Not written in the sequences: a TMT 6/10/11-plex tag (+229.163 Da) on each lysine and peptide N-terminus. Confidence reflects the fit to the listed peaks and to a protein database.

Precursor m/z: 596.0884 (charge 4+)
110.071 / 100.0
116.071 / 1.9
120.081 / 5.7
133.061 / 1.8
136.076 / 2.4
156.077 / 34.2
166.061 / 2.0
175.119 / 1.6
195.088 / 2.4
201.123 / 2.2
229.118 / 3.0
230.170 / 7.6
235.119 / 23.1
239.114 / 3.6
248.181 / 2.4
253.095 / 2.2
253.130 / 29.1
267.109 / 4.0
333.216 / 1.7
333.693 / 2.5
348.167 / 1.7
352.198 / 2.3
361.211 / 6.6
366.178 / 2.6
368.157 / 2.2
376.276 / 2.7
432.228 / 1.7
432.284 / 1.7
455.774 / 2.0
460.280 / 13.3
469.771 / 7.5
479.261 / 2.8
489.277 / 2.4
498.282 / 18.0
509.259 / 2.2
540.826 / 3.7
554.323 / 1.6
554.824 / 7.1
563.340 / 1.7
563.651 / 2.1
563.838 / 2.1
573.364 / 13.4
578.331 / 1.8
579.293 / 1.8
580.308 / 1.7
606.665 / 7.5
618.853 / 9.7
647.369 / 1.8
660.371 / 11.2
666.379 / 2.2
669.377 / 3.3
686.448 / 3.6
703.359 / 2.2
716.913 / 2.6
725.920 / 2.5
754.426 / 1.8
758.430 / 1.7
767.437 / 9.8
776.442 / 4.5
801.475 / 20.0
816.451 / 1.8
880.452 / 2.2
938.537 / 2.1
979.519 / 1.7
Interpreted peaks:
mz,ion
110.071,imm H
156.077,y1
253.130,y2
235.119,y2-H2O
801.475,b5
498.282,b7(2+)
573.364,b3
460.280,b2
660.371,b10-H2O(2+)
767.437,b12-H2O(2+)
618.853,b9(2+)
230.170,intact tag
469.771,b6(2+)
606.665,b14(3+)
554.824,b8(2+)
361.211,b1
776.442,b12(2+)
267.109,internal HE
686.448,b4
239.114,internal TH
669.377,b10(2+)
229.118,internal ID
479.261,internal IIDH
716.913,b11-H2O(2+)
366.178,internal IDH
725.920,b11(2+)
489.277,b7-H2O(2+)
195.088,internal HG
352.198,y3
368.157,internal THE
253.095,internal DH
201.123,internal ID-CO
938.537,b6
563.651,b13(3+)
333.216,a1
432.284,a2
ID: MVIIDHGLQTLTHEVIVPH
Match confidence: 0.99
Intensity explained: 86%
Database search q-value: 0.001
Source protein: Splicing regulator ARVCF (ARVCF, O00192)
Location: 479-497
Neutral mass: 2380.324 Da
Peptide ends: one end was not made by the enzyme

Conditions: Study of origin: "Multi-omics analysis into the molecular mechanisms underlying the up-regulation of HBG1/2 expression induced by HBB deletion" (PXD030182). Sample organism: Homo sapiens. Sample details: strain: HUDEP2; material: cells; mixed conditions: wild type and HBB knockout. The digesting enzyme was trypsin. The mass spectrometer used was LTQ Orbitrap, with HCD as the fragmentation method.